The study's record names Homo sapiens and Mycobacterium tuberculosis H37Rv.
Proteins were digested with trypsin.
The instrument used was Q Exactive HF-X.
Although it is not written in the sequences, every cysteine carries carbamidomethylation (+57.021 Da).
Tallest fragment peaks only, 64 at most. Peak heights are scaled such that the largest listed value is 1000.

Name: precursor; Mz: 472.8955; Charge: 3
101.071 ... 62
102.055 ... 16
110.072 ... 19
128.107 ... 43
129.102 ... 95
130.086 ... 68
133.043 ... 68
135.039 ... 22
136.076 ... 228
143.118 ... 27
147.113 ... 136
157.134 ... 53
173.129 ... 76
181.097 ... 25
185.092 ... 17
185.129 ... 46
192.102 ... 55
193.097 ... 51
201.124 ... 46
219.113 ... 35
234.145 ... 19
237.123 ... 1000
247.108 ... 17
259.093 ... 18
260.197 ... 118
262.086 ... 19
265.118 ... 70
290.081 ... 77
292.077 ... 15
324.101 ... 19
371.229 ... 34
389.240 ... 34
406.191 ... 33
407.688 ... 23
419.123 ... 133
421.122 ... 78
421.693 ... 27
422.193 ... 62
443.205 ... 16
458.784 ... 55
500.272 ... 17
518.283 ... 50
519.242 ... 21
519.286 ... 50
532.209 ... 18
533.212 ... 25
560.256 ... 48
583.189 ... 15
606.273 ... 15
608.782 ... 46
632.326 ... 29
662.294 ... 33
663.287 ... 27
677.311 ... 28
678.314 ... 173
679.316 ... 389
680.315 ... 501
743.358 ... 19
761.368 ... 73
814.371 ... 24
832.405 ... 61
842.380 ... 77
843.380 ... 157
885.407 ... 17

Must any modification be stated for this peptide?
Negative.

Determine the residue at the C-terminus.
Lysine (K).

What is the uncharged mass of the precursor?
(m/z − 1.00728) × 3 = 1415.665 Da.

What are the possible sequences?
VTPSFAHADEGASK (secure)

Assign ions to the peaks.
147.113 = y1 | 234.145 = y2 | 606.273 = y6 | 677.311 = y7 | 814.371 = y8 | 407.688 = y8²⁺ | 885.407 = y9 | 443.205 = y9²⁺ | 560.256 = y11²⁺ | 608.782 = y12²⁺ | 406.191 = y12³⁺ | 201.124 = b2 | 129.102 = y1-H2O | 130.086 = y1-NH3 | 237.123 = y5-H2O²⁺ | 519.242 = b10-H2O²⁺ | 173.129 = a2 | 102.055 = E immonium | 110.072 = H immonium